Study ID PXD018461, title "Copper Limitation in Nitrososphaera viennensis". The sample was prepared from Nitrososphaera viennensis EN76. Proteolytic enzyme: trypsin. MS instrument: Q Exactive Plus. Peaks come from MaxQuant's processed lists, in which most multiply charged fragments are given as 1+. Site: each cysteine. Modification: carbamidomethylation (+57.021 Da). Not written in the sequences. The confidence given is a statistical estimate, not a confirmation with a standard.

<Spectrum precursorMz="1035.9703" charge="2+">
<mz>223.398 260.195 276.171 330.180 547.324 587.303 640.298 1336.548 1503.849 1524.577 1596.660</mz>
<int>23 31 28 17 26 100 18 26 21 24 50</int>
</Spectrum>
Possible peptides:
1) ISFKAGMTGMDDTEPDDIK [tentative, 60%]
Fragment annotation: y2 = 260.195 | y5 = 587.303 | y12 = 1336.548 | b5 = 547.324 | b3-H2O = 330.180 | internal FK = 276.171